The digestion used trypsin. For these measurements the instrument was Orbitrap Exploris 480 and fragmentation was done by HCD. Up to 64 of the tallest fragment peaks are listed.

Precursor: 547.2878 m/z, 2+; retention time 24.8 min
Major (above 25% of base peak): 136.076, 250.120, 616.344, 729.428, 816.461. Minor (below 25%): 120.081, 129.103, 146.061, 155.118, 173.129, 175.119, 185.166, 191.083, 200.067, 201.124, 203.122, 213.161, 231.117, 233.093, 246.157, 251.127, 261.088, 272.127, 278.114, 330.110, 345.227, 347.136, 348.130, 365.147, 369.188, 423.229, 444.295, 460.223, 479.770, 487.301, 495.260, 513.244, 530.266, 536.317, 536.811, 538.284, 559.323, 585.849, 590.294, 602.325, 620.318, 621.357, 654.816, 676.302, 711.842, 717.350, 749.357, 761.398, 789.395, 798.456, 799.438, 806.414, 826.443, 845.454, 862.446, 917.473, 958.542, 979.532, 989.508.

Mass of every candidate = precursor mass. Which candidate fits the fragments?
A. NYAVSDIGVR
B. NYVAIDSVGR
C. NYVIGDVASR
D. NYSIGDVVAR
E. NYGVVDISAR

Option D: NYSIGDVVAR. The b and y ion matches total 6 for A, 5 for B, 5 for C, 12 for D and 6 for E.

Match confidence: 99%
Peak annotations: y1 = 175.119 | y2 = 246.157 | y3 = 345.227 | y4 = 444.295 | y5 = 559.323 | y6 = 616.344 | y7 = 729.428 | y8 = 816.461 | y9 = 979.532 | b2 = 278.114 | b3 = 365.147 | b7 = 749.357 | y8-H2O = 798.456 | y8-NH3 = 799.438 | b2-NH3 = 261.088 | b3-H2O = 347.136 | b4-H2O = 460.223 | a2 = 250.120 | parent-H2O²⁺ = 538.284 | int SI-CO = 173.129 | int SI = 201.124 | int GDV = 272.127 | immonium Y = 136.076
Probably mixed in: RPDGSYIKFDENAAVIIKDDKSPR [z=5] - b3 = 369.188 | y4 = 487.301 | b5 = 513.244 | y5 = 602.325 | b7 = 789.395 | y7 = 845.454 | y8 = 958.542